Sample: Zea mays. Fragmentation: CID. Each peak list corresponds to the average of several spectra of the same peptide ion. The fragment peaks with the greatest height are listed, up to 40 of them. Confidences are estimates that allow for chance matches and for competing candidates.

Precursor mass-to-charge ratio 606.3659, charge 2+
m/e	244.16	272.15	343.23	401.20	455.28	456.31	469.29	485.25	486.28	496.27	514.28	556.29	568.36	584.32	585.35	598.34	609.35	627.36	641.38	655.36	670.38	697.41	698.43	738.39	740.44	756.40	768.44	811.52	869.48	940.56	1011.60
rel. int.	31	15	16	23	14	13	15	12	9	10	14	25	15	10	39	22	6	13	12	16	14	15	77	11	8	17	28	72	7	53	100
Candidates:
#1 SLAELLELVPK - secure
Modifications: none
Theoretical neutral mass: 1210.7173 Da
Explained intensity: 78%
Backbone bonds with an ion: 8 of 10
Ion assignments: 1011.60 is y9, 698.43 is y6, 811.52 is y7, 940.56 is y8, 585.35 is y5, 244.16 is y2, 401.20 is b4, 756.40 is b7, 343.23 is y3, 272.15 is b3, 469.29 is internal LLEL, 455.28 is internal LELV, 514.28 is b5, 456.31 is y4, 627.36 is b6, 485.25 is internal ELLE, 738.39 is b7-H2O, 496.27 is b5-H2O, 486.28 is a5, 869.48 is b8, 609.35 is b6-H2O